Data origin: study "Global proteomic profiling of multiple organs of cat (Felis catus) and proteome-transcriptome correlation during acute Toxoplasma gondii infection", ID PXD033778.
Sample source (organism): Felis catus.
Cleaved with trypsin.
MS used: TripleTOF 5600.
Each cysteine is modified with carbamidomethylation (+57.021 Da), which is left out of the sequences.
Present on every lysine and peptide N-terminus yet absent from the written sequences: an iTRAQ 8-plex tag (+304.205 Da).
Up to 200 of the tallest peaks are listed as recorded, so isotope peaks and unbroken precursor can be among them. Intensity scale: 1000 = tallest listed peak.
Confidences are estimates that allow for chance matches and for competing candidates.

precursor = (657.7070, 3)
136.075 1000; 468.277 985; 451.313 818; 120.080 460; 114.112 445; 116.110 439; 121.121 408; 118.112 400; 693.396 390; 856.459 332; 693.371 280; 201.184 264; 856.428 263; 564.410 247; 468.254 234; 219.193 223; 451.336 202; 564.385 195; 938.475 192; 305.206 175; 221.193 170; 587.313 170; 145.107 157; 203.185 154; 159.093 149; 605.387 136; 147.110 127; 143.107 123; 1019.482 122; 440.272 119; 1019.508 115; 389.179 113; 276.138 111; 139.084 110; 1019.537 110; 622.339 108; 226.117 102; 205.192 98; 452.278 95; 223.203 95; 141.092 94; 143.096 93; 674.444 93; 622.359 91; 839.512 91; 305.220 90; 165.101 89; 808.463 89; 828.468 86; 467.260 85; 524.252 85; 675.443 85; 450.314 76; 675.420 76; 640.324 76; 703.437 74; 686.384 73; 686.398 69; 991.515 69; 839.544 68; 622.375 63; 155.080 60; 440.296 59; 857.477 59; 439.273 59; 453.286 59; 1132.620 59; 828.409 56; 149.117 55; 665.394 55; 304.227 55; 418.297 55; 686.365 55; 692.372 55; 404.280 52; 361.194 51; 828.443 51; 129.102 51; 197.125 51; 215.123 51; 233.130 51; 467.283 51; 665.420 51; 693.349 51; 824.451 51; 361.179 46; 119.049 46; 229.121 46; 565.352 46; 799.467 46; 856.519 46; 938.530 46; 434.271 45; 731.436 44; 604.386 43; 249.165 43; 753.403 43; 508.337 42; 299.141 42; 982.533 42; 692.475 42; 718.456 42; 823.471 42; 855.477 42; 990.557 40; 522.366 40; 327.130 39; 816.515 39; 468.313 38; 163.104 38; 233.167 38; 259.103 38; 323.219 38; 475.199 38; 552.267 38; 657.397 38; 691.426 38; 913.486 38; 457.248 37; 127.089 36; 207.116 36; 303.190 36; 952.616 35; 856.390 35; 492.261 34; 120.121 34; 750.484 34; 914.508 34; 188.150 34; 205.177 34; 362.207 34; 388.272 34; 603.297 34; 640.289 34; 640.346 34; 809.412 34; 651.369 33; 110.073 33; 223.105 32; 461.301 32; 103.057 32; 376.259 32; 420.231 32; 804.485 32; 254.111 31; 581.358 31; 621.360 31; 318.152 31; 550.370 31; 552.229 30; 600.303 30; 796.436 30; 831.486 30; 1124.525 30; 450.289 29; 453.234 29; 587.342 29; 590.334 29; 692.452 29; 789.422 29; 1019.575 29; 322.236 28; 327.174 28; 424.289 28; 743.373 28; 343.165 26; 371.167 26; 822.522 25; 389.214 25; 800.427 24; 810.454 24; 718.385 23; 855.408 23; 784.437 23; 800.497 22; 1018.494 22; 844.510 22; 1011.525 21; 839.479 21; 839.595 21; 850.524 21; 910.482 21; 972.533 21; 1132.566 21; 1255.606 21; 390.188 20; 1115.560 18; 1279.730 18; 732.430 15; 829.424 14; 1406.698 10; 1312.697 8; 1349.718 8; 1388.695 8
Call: YPGAYYIFQIK (0.99)
Formula: C83[13C]14H143N19[15N]2O22
Calculated mass: 1970.1127 Da
Share of listed intensity explained: 36%
Backbone bonds with an ion: 9 of 10
Protein match: EGF-like domain-containing protein (FBLN5, A0ABI7XRR0)
Order not fixed by the main ion series: P2-G3
Marked peaks:
114.112,tag reporter
116.110,tag reporter
118.112,tag reporter
120.121,tag reporter
121.121,tag reporter
136.075,Y immonium
451.313,y(1)
468.277,b(1)
564.410,y(2)
622.359,b(3)
692.475,y(3)
693.396,b(4)
822.522,y(4)-NH3
828.468,a(5)
839.544,y(4)
856.459,b(5)
952.616,y(5)
1019.508,b(6)
1132.620,b(7)